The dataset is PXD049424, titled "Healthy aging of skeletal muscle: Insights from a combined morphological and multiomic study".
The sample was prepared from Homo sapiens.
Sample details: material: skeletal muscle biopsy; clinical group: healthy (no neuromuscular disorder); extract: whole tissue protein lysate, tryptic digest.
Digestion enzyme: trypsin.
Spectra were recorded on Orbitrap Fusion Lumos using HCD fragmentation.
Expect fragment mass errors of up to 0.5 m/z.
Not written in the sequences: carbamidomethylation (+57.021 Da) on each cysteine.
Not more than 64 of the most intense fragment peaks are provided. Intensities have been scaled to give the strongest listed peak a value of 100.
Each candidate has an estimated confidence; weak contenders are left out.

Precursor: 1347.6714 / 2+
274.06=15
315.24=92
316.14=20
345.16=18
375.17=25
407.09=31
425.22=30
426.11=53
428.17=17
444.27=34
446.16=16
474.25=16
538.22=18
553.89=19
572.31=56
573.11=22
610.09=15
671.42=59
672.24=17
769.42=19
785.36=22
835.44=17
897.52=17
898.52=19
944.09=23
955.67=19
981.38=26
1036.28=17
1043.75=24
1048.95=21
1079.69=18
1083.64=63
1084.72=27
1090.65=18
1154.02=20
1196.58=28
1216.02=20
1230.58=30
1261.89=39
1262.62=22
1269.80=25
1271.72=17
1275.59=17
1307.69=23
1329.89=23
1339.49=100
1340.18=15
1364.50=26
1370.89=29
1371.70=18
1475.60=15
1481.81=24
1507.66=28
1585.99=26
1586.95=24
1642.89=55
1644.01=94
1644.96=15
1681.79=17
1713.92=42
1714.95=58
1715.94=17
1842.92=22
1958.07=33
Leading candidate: YTCLAENEAGSQTSVGELIVKEPAK (very strong)
Elemental formula: C115H188N30O42S
Calculated mass: 2693.3218 Da
Explained intensity: 49%
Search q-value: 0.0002
Protein match: Titin (TTN, Q8WZ42)
Ion assignments: 315.24: y3, 444.27: y4, 572.31: y5, 671.42: y6, 897.52: y8, 1083.64: y10, 1269.80: y12, 1370.89: y13, 1585.99: y15, 1642.89: y16, 1713.92: y17, 1842.92: y18, 1043.75: y20(2+), 425.22: b3, 538.22: b4, 981.38: b8, 1196.58: b11, 1481.81: y14-NH3, 407.09: b3-H2O, 835.44: b7-NH3, 1339.49: parent-NH3(2+), 672.24: y6 iso1, 1084.72: y10 iso1, 1371.70: y13 iso1, 1586.95: y15 iso1